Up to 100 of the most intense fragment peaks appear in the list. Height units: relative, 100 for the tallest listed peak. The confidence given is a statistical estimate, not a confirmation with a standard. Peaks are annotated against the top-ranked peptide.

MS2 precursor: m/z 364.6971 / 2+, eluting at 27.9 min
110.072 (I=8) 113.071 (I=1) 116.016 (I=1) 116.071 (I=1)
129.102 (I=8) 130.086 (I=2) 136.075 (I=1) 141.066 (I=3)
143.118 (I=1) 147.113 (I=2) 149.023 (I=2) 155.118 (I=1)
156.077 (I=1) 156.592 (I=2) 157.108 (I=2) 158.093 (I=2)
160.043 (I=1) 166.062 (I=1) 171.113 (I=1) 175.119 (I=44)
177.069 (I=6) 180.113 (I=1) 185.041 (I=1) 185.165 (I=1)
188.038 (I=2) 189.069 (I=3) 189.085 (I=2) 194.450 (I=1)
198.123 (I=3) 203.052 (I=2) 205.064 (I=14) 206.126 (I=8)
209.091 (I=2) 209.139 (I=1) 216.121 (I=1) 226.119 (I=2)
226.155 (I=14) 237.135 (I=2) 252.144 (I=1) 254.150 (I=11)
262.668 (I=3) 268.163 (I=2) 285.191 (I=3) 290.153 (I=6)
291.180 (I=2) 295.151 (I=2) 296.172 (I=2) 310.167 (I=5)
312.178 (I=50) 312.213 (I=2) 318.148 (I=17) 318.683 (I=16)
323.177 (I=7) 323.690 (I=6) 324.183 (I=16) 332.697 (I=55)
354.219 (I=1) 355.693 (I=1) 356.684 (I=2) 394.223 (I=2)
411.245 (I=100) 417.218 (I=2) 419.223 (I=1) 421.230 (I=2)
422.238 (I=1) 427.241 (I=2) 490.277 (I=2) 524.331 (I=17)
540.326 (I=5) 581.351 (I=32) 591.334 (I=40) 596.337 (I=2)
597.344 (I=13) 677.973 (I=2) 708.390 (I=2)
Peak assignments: 110.072 is Imm-H, 141.066 is b2-CH4SO, 143.118 is GI-CO internal, 157.108 is y1-H2O, 158.093 is y1-NH3, 171.113 is GI internal, 175.119 is y1, 177.069 is a2, 205.064 is b2, 209.139 is VH-CO internal, 237.135 is VH internal, 254.150 is b3-CH4SO, 262.668 is y4 2+, 290.153 is a3, 291.180 is y5 2+, 295.151 is y2-NH3, 312.178 is y2, 318.148 is b3, 332.697 is p-CH4SO 2+, 355.693 is p-H2O 2+, 394.223 is y3-NH3, 411.245 is y3, 417.218 is b4, 490.277 is b5-CH4SO, 524.331 is y4, 581.351 is y5
Sequence: M(ox)GIVHR (0.98)
Calculated mass: 727.3799 Da
Order not fixed by the main ion series: none

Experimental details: Sample organism: Homo sapiens. Acquired with HCD fragmentation.